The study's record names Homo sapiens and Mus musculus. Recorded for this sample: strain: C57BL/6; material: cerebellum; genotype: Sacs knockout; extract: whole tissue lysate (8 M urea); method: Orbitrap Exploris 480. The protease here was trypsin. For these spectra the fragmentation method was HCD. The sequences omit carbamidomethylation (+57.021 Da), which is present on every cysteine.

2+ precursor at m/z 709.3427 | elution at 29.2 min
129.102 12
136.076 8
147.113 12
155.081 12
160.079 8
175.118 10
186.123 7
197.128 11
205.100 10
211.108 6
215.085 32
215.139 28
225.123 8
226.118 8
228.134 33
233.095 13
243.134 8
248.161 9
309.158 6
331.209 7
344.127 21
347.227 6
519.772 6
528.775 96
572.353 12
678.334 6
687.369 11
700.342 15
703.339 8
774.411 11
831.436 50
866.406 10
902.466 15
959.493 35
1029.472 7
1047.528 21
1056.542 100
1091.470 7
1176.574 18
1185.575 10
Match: MTEPGAGSDLQGVR
P(correct): 99%
Chemical formula: C57H96N18O22S
Theoretical neutral mass: 1416.6667 Da
Error: +2.9 ppm
Explained intensity: 66%
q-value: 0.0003
Source protein: Long-chain specific acyl-CoA dehydrogenase, mitochondrial (Acadl, P51174)
Protein's organism: Mus musculus
Observed mass: 1416.671 Da
Specificity: one end was not made by the enzyme
Stretches of unproven order: M1-T2, L10-Q11, G12-V13
Interpreted peaks:
| m/z | ion |
|---|---|
| 175.118 | y(1) |
| 331.209 | y(3) |
| 572.353 | y(5) |
| 687.369 | y(6) |
| 774.411 | y(7) |
| 831.436 | y(8) |
| 902.466 | y(9) |
| 959.493 | y(10) |
| 1056.542 | y(11) |
| 528.775 | y(11)(2+) |
| 1185.575 | y(12) |
| 233.095 | b(2) |
| 519.772 | y(11)-H2O(2+) |
| 215.085 | b(2)-H2O |
| 344.127 | b(3)-H2O |
| 205.100 | a(2) |
| 700.342 | parent-H2O(2+) |
| 155.081 | int. PG |
| 226.118 | int. PGA |